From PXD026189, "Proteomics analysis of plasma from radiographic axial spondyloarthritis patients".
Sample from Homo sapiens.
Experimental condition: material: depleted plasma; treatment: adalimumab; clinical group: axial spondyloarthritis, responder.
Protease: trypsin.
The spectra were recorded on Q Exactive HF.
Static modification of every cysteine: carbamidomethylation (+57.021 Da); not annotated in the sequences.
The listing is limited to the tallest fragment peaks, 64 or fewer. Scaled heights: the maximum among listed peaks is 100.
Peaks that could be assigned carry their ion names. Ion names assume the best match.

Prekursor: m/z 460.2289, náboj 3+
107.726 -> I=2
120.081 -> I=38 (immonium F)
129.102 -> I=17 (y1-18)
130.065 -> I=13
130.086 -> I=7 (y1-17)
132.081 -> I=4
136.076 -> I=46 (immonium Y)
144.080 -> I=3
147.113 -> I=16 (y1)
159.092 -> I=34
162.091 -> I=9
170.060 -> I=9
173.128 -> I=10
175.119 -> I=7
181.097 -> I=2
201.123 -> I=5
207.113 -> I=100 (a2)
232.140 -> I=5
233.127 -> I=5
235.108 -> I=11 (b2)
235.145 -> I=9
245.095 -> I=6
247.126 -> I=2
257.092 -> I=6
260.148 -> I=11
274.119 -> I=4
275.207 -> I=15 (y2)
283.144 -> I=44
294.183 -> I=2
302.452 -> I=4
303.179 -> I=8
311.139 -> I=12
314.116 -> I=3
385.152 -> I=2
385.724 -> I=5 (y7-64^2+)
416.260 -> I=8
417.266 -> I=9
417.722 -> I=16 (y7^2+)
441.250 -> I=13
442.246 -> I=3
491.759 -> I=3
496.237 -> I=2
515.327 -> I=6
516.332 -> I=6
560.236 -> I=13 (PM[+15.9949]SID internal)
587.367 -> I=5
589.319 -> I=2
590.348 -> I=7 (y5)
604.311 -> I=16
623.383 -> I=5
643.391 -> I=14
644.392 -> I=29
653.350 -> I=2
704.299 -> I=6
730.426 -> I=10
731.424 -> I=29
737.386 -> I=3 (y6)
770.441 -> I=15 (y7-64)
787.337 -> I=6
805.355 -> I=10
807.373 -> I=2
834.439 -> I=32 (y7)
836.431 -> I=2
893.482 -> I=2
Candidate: SFYFPM[+15.9949]SIDKK
Confidence in the match: very strong
Mods: oxidation on M6
Formula: C65H95N13O18S
Theoretical neutral mass: 1377.6639 Da
Precursor mass error: +0.7 ppm
Intensity explained: 45%
Bond coverage: 6 of 10
Neutral mass: 1377.665 Da
Residues whose order the peaks leave open: S1-F2, Y3-F4, S7-D9